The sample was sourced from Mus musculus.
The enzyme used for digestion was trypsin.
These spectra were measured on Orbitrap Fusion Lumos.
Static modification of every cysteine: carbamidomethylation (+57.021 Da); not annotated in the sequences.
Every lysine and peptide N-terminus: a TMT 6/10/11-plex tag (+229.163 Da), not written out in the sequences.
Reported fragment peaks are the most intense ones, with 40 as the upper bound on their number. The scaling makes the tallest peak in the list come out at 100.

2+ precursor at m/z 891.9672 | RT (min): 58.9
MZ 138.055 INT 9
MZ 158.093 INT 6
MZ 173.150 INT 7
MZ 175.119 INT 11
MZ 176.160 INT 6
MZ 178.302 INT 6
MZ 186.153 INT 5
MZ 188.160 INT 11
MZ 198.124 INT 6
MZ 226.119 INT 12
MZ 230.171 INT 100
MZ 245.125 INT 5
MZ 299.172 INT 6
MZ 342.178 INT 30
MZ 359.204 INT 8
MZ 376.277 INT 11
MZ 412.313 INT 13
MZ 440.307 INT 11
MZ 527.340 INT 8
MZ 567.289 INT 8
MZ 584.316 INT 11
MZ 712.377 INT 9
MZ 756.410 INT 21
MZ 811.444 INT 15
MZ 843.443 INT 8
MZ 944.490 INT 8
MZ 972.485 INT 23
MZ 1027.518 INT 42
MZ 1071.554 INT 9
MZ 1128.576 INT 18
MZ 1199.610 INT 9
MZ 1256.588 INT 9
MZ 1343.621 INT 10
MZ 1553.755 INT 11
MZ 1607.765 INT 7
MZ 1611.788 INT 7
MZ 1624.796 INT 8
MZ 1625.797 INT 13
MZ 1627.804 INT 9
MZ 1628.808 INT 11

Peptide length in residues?
Number of residues: 16.

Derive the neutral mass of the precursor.
From (m/z − 1.00728) × 2 we get 1781.920 Da.

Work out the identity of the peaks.
- y1-NH3, 158.09
- y1, 175.12
- internal PQ-CO, 198.12
- internal PQ, 226.12
- whole tag, 230.17
- y2-NH3, 245.13
- y3-NH3, 342.18
- y3, 359.20
- a2, 412.31
- b2, 440.31
- b3, 527.34
- y5-NH3, 567.29
- y5, 584.32
- y7, 712.38
- b6, 756.41
- y8, 811.44
- b7, 843.44
- a8, 944.49
- b8, 972.49
- y10, 1027.52
- b9, 1071.55
- b10, 1128.58
- b11, 1199.61
- y13, 1256.59
- y14, 1343.62

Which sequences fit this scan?
PLSGGDSEVGAPQPSR [0.99]